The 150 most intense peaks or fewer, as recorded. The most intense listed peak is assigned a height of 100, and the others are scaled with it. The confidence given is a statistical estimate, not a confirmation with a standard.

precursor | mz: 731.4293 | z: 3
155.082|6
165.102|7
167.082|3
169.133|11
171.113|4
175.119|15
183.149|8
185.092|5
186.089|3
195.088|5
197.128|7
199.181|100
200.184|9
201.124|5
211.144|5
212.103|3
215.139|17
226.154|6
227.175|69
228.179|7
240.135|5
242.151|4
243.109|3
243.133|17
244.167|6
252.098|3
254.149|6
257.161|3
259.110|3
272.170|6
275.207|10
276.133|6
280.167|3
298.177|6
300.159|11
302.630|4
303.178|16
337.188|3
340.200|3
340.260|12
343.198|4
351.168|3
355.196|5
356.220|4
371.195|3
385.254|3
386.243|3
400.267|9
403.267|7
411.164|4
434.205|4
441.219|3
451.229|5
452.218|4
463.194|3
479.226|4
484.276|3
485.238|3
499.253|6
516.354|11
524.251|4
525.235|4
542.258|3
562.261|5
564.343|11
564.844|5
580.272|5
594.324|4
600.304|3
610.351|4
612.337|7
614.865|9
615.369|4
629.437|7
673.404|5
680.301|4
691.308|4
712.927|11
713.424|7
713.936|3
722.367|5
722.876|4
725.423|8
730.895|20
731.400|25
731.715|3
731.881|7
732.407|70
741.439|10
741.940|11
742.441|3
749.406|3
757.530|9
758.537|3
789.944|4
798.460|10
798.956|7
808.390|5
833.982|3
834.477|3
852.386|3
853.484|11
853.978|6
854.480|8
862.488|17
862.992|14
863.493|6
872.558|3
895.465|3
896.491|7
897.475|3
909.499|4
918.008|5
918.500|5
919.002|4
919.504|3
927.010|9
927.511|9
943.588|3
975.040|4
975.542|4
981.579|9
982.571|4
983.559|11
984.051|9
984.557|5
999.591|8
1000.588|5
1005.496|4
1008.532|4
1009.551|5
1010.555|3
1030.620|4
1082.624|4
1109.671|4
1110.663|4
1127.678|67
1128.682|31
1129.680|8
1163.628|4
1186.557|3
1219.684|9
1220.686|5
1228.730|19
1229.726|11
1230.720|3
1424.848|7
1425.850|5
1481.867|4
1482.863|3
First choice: LILEGANGPVTPSADKILQKK, probability 99%
Mods: none; Theoretical neutral mass: 2191.2576 Da; Precursor error: +3.9 ppm; Explained intensity: 61%; Cleavages seen: 17 of 20; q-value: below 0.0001; Organism: Echinococcus multilocularis; Observed mass: 2191.266 Da
Ion assignments: 275.207 -> y2, 403.267 -> y3, 516.354 -> y4, 629.437 -> y5, 757.530 -> y6, 872.558 -> y7, 943.588 -> y8, 1030.620 -> y9, 1127.678 -> y10, 564.343 -> y10^2, 1228.730 -> y11, 614.865 -> y11^2, 1424.848 -> y13, 712.927 -> y13^2, 1481.867 -> y14, 741.439 -> y14^2, 798.460 -> y15^2, 833.982 -> y16^2, 862.488 -> y17^2, 927.010 -> y18^2, 983.559 -> y19^2, 227.175 -> b2, 340.260 -> b3, 385.254 -> y3-H2O, 386.243 -> y3-NH3, 1109.671 -> y10-H2O, 789.944 -> y15-NH3^2, 853.484 -> y17-H2O^2, 918.008 -> y18-H2O^2, 975.040 -> y19-NH3^2, 199.181 -> a2, 725.423 -> p-H2O^3, 155.082 -> internal GP, 167.082 -> internal PS-H2O, 169.133 -> internal PV-CO, 185.092 -> internal PS, 186.089 -> internal AN, 197.128 -> internal PV, 201.124 -> internal VT, 215.139 -> internal LE-CO, 242.151 -> internal LQ, 243.109 -> internal GAN, 243.133 -> internal LE, 254.149 -> internal GPV, 257.161 -> internal QK, 280.167 -> internal PVT-H2O, 298.177 -> internal PVT, 355.196 -> internal GPVT, 356.220 -> internal ILE, 371.195 -> internal LEGA, 499.253 -> internal PSADK, 612.337 -> internal PSADKI, 200.184 -> a2 isotope, 228.179 -> b2 isotope, 564.844 -> y10^2 isotope, 615.369 -> y11^2 isotope, 713.424 -> y13^2 isotope, 741.940 -> y14^2 isotope, 742.441 -> y14^2 2nd isotope, 758.537 -> y6 isotope, 798.956 -> y15^2 isotope, 834.477 -> y16^2 isotope, 853.978 -> y17-H2O^2 isotope, 854.480 -> y17-H2O^2 2nd isotope, 862.992 -> y17^2 isotope, 863.493 -> y17^2 2nd isotope, 927.511 -> y18^2 isotope, 975.542 -> y19-NH3^2 isotope, 1128.682 -> y10 isotope, 1129.680 -> y10 2nd isotope, 1229.726 -> y11 isotope, 1230.720 -> y11 2nd isotope, 1425.850 -> y13 isotope, 1482.863 -> y14 isotope

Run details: Sampled organism(s): Echinococcus multilocularis. Experimental condition: material: metacestode vesicle tissue; method: nanoLC C18, Q Exactive, data-dependent label-free. Proteolytic enzyme: trypsin. Peptides were fragmented with HCD.